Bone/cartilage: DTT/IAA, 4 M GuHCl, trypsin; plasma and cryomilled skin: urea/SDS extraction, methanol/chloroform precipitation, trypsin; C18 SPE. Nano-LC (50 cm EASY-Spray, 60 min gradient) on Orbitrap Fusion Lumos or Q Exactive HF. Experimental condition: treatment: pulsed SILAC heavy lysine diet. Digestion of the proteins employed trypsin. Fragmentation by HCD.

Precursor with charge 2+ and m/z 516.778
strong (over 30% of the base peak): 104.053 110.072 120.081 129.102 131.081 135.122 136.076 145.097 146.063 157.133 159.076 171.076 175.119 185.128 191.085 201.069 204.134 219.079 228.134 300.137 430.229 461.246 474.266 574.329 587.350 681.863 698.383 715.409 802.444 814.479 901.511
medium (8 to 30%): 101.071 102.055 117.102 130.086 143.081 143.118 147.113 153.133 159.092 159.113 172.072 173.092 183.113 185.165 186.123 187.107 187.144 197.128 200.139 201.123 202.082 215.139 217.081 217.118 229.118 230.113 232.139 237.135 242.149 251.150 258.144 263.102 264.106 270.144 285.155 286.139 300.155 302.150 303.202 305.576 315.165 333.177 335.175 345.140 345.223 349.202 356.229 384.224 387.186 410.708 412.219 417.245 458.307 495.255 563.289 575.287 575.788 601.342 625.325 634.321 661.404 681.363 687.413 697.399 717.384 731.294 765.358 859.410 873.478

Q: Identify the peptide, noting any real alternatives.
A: MSVQLGNVGK
Est. probability: 99%
Lower-ranked matches: none

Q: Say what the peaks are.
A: 147.113 -> y1; 204.134 -> y2; 303.202 -> y3; 417.245 -> y4; 474.266 -> y5; 587.350 -> y6; 715.409 -> y7; 814.479 -> y8; 901.511 -> y9; 219.079 -> b2; 129.102 -> y1-H2O; 130.086 -> y1-NH3; 186.123 -> y2-H2O; 187.107 -> y2-NH3; 698.383 -> y7-NH3; 201.069 -> b2-H2O; 300.137 -> b3-H2O; 191.085 -> a2; 285.155 -> internal LGN; 315.165 -> internal SVQ; 384.224 -> internal LGNV; 101.071 -> imm Q; 104.053 -> imm M

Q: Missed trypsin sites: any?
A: Zero missed sites.